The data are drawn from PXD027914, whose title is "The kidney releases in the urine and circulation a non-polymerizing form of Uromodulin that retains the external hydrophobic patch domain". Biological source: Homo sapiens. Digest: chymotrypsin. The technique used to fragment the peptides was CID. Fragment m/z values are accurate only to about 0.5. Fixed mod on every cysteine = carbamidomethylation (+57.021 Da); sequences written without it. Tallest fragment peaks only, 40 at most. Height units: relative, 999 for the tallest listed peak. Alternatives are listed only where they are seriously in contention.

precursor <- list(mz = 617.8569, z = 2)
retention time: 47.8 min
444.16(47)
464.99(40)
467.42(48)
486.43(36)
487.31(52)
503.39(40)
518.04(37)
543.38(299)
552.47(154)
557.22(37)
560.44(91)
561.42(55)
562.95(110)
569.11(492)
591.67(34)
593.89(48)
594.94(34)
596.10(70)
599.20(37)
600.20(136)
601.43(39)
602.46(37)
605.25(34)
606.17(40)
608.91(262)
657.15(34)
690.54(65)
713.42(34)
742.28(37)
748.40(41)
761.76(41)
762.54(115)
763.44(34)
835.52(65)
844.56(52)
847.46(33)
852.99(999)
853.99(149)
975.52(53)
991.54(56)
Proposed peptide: DKFLEDVKKL
Reliability: 0.99
Error: +1.9 ppm
Bond coverage: 7 of 9
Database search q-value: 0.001
Protein match: Alpha-1-antitrypsin (SERPINA1, P01009)
Protein positions: 152-161
Protein's organism: Homo sapiens
Observed mass: 1233.699 Da
Peptide ends: one end was not made by the enzyme
Residues the ladder does not order: L4-D6
Peak labels:
m/z 844.56: y7
m/z 991.54: y8
m/z 560.44: y9 2+
m/z 748.40: b6
m/z 847.46: b7
m/z 975.52: b8
m/z 552.47: b9 2+
m/z 713.42: y6-H2O
m/z 543.38: b9-H2O 2+
m/z 608.91: prec-H2O 2+